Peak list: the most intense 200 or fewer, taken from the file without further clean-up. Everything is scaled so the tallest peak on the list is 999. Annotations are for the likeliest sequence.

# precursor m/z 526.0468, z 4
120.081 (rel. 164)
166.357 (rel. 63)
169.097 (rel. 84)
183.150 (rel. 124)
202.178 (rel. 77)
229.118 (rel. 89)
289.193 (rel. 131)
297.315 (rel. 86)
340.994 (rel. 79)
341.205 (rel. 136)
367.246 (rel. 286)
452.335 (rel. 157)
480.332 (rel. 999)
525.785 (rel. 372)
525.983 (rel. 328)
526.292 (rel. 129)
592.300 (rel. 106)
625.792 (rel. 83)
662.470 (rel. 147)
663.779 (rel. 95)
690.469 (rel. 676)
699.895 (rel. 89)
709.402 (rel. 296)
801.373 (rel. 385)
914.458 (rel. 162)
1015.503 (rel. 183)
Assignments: 801.373 (y7); 914.458 (y8); 1015.503 (y9); 592.300 (y11 2+); 367.246 (b3); 480.332 (b4); 289.193 (b5 2+); 690.469 (b6); 452.335 (a4); 662.470 (a6); 169.097 (internal PA); 229.118 (internal ID)
Hits:
  RPILPIIDPATISSHDIDK: 0.90
Chemical formula: C94H157N25O29
Monoisotopic mass: 2100.1579 Da
Intensity explained: 62%
Cleavages seen: 8 of 18
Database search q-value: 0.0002
Protein: Zinc finger CCCH domain-containing protein 14 (LOC113495671, A0A7E5VPS4)
Species: Trichoplusia ni
Precursor neutral mass: 2100.158 Da

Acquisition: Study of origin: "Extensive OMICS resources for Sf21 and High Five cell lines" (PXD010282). Organisms in this study: Spodoptera frugiperda and Trichoplusia ni. Recorded for this sample: strain: High Five; material: cells; extract: tryptic peptides, high pH reversed-phase prefractionated; method: MaxQuant Andromeda peak list, HCD FTMS. The sample was digested using trypsin. These are deconvoluted peaks, so an ion of higher charge, the precursor included, can appear at its 1+ m/z.